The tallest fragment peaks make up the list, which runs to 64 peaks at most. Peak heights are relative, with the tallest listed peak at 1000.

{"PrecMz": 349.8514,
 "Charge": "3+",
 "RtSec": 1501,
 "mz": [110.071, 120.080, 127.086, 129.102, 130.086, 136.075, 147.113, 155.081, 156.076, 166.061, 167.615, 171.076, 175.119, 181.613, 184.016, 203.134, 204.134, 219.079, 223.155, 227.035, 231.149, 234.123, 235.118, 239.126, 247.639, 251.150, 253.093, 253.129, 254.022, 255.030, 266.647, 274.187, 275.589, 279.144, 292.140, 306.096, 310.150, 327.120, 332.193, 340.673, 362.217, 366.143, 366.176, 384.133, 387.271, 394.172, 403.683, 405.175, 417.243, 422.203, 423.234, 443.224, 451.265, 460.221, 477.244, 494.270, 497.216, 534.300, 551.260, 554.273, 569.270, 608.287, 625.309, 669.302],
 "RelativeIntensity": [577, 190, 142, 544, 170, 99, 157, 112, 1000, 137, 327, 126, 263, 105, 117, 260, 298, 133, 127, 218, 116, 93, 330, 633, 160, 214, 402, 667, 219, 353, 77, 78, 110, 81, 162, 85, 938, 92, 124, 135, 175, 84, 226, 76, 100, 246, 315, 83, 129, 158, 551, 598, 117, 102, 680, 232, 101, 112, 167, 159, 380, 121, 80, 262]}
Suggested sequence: KLHDMLGPH [very high]
Formula: C46H74N14O12S
Intensity explained: 56%
Bond coverage: 8 of 8
Protein match: Chromodomain-helicase-DNA-binding protein 4 (CHD4, Q14839)
Taxon: Homo sapiens
Neutral mass: 1046.532 Da
Order not fixed by the main ion series: none
Peak assignments: 156.076 y1, 310.150 y3, 477.244 b4-NH3, 253.129 y2, 239.126 b4-NH3^2+, 110.071 H immonium, 423.234 y4, 253.093 internal-HD, 235.118 y2-H2O, 403.683 y7^2+, 669.302 y6, 494.270 b4, 366.176 internal-LHD, 251.150 internal-LH, 362.217 b3-NH3, 292.140 y3-H2O, 247.639 b4^2+, 554.273 y5, 127.086 internal-GP-CO, 223.155 internal-LH-CO, 608.287 b5-NH3, 155.081 internal-GP, 181.613 b3-NH3^2+, 460.221 y8^2+, 497.216 internal-LHDM, 625.309 b5, 384.133 internal-HDM

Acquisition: This sample is of Homo sapiens origin. Sample details: clinical group: histologically normal; time: adult; material: B cells; extract: basic reversed-phase peptide fractionation; method: basic reversed-phase fractionation, LTQ Orbitrap Elite; fraction: 11. Note that fragmentation was by HCD.